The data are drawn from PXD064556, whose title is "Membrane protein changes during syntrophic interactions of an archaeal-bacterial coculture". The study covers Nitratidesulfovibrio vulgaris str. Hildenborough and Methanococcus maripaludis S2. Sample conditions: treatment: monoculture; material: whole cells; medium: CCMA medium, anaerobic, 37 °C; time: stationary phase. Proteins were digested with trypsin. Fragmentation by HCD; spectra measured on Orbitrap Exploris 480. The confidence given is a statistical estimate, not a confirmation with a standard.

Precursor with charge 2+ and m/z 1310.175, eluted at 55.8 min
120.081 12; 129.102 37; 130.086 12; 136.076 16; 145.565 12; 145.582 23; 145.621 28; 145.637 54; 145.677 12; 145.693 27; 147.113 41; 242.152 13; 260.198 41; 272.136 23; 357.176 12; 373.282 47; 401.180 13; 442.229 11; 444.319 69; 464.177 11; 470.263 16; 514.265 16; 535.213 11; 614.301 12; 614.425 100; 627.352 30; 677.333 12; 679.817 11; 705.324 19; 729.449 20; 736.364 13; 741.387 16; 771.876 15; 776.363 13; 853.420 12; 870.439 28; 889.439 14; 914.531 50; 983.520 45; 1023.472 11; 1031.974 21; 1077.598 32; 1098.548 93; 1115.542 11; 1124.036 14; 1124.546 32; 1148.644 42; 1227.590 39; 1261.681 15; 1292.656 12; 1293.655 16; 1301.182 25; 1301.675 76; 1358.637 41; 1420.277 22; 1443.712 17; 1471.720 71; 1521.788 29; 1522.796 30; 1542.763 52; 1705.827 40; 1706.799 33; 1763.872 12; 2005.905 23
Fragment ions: 147.113 = y(1) +K, 260.198 = y(2) +I, 373.282 = y(3) +L, 444.319 = y(4) +A, 614.425 = y(6) +GI, 729.449 = y(7) +D, 914.531 = y(9) +GQ, 1077.598 = y(10) +Y, 1148.644 = y(11) +A, 1521.788 = y(14) +EMI, 272.136 = b(2) +RD, 401.180 = b(3) +E, 514.265 = b(4) +L, 627.352 = b(5) +L, 741.387 = b(6) +N, 870.439 = b(7) +E, 983.520 = b(8) +I, 1098.548 = b(9) +D, 1227.590 = b(10) +E, 1358.637 = b(11) +M, 679.817 = b(11)++, 1471.720 = b(12) +I, 736.364 = b(12)++, 1542.763 = b(13) +A, 771.876 = b(13)++, 1705.827 = b(14) +Y, 853.420 = b(14)++, 2005.905 = b(17) +GQD, 1031.974 = b(18)++ +G, 1124.036 = b(20)++ +IA, 129.102 = y(1)-H2O, 130.086 = y(1)-NH3, 1023.472 = b(18)-NH3++, 1115.542 = b(20)-NH3++, 1443.712 = a(12), 1301.182 = precursor-H2O++, 1301.675 = precursor-NH3++, 242.152 = internal-GIA, 357.176 = internal-LNE, 464.177 = internal-YGQD, 470.263 = internal-ELLN, 136.076 = imm. Y, 1124.546 = b(20)++ iso1, 1522.796 = y(14) iso1
Potential peptides:
  RDELLNEIDEMIAYGQDGIALIK: 99%
Mods: none
Elemental formula: C114H187N29O39S
Theoretical neutral mass: 2618.3262 Da
Matched intensity: 79%
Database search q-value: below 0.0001
From protein: F420-non-reducing hydrogenase subunit alpha (vhuA, Q6LWL5)
Neutral mass: 2618.335 Da